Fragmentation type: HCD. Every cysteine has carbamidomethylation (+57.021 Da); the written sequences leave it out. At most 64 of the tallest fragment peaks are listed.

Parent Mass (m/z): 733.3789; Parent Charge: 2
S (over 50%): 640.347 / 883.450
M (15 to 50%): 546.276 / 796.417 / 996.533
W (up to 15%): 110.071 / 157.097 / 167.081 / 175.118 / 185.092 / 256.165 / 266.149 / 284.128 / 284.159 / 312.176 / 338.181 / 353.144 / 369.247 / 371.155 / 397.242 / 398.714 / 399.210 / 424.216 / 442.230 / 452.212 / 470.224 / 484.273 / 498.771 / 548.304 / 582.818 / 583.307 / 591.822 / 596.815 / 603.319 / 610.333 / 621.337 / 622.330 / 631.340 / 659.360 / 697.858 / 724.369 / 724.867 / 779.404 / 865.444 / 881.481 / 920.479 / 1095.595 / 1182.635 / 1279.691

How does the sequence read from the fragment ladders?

Since the precursor at m/z 733.3789 has charge 2+, its neutral mass is 1464.743 Da.

y ions: C-terminus first, starting mass water plus a proton (19.018):
y1 175.118: +156.100 = R
y2 312.176: +137.058 = H
y3 399.210: +87.034 = S
y4 546.276: +147.066 = F
y5 659.360: +113.084 = L/I
y6 796.417: +137.057 = H
y7 883.450: +87.033 = S
y8 996.533: +113.083 = L/I
y9 1095.595: +99.062 = V
y10 1182.635: +87.040 = S
y11 1279.691: +97.056 = P
How far from the last y ion to MH+? 186.06 = a mass that would fit W, or A + D, or E + G

b series | from N-terminus | start H+ (1.007):
b? 371.155: +370.148 = a gap that this step does not resolve
b? 470.224: +99.069 = V
b? 583.307: +113.083 = L/I
b? 920.479: +337.172 = a gap that this step does not resolve

Partial sequence: [186.06]PSVLSHLFSHR. Read L as L or I.

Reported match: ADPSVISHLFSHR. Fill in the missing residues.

Gap 186.06 -> AD (186.064)
Whole peptide: calculated 1464.747 Da, measured 1464.743.

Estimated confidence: very strong
Explained peaks: {"imm H": 110.071, "internal PS-CO": 157.097, "internal PS-H2O": 167.081, "y1+": 175.118, "internal PS": 185.092, "internal PSV-H2O": 266.149, "internal PSV": 284.159, "y2+": 312.176, "internal ISH": 338.181, "b4-H2O+": 353.144, "b4+": 371.155, "internal PSVI": 397.242, "y6++": 398.714, "y3+": 399.210, "y7++": 442.230, "b5-H2O+": 452.212, "b5+": 470.224, "internal PSVIS": 484.273, "y8++": 498.771, "y4+": 546.276, "y9++": 548.304, "y10-H2O++": 582.818, "b6+": 583.307, "y10++": 591.822, "internal PSVISH": 621.337, "y11-H2O++": 631.340, "y11++": 640.347, "y5+": 659.360, "y12++": 697.858, "prec-H2O++": 724.369, "prec-NH3++": 724.867, "y6+": 796.417, "y7-H2O+": 865.444, "y7+": 883.450, "b9+": 920.479, "y8+": 996.533, "y9+": 1095.595, "y10+": 1182.635, "y11+": 1279.691}